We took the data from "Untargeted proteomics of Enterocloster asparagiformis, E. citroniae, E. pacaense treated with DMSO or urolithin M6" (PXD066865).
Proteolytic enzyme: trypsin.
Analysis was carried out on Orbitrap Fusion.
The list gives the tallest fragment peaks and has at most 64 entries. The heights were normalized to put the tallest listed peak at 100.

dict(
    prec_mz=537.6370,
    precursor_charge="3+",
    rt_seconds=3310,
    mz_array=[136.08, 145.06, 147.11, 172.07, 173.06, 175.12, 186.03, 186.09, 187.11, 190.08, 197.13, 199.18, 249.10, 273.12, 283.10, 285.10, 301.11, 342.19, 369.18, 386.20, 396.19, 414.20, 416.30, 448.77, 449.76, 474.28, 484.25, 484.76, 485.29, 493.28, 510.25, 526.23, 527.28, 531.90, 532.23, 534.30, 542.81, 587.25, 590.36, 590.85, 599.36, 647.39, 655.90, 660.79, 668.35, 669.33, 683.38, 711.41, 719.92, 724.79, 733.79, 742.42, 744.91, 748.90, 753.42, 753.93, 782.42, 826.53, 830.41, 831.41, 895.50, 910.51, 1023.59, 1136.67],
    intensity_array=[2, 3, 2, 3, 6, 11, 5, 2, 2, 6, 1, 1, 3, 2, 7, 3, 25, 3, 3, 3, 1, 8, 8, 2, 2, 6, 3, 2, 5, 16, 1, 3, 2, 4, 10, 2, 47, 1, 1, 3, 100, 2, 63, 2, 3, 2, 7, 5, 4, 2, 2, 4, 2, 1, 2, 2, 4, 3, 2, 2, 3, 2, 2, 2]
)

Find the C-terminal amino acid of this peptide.
R = arginine.

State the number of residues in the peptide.
14 residues.

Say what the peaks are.
145.06: a2
173.06: b2
175.12: y1
186.09: internal-GQ
187.11: internal-VS
273.12: a3
283.10: b3-H2O
301.11: b3
386.20: a4
396.19: b4-H2O
414.20: b4
416.30: y3
449.76: y7^2
493.28: y8^2
510.25: b5-NH3
527.28: b5
534.30: y9-NH3^2
542.81: y9^2
590.36: y10-H2O^2
590.85: y10-NH3^2
599.36: y10^2
647.39: y11-NH3^2
655.90: y11^2
711.41: y12-NH3^2
719.92: y12^2
742.42: y6

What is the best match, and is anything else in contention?
DGQIIVSRPNDLKR [firm]

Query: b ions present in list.
b2, b3, b4 and b5.

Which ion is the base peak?
At m/z 599.36 the ion is y10^2, which denotes the last 10 residues (IVSRPNDLKR), charge 2+.

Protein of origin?
Large ribosomal subunit protein uL6 (rplF, A0ABV1D8S5, Enterocloster hominis), residues 48 to 61.